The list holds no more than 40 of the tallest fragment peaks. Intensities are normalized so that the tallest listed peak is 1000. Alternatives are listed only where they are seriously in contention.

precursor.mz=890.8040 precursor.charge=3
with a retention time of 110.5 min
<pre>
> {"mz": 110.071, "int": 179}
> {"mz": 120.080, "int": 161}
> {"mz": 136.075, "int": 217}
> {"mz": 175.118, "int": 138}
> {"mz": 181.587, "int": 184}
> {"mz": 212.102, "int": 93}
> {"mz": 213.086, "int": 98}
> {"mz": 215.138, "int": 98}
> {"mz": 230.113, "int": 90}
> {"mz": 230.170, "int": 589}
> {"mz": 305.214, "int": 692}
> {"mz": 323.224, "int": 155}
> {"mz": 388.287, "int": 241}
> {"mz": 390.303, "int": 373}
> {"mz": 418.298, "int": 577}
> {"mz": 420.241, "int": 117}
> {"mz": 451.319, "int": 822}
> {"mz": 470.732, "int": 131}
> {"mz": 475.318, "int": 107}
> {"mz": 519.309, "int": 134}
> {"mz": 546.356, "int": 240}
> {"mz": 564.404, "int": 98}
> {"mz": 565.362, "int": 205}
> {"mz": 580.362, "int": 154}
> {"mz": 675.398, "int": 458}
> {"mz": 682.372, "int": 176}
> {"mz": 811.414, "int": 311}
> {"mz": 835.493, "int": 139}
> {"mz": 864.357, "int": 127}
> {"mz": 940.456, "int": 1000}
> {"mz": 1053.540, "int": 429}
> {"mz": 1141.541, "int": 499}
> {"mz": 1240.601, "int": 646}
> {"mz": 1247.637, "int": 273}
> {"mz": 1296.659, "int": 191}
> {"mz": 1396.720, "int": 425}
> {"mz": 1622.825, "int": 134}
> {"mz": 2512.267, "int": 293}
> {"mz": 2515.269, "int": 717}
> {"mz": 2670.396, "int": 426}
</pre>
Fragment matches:
451.319,y1
580.362,y2
1296.659,y8
418.298,b1
546.356,b2
675.398,b3
390.303,a1
2670.396,precursor
136.075,imm. Y
305.214,intact tag
Assignment: [TMTpro]-IQEITEQLDITTSEYEK[TMTpro] + a sodium ion in place of a proton (+21.982 Da) (site open) - 0.40
Measured neutral mass: 2669.390 Da

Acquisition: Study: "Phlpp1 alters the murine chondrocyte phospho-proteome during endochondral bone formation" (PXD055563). Derived from Mus musculus. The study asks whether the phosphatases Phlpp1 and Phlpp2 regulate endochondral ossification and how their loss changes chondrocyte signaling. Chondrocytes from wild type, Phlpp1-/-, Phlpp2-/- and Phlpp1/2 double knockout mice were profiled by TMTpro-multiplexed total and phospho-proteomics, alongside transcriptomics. Protein cleavage by trypsin. The experiment used Orbitrap Fusion Lumos as its mass spectrometer.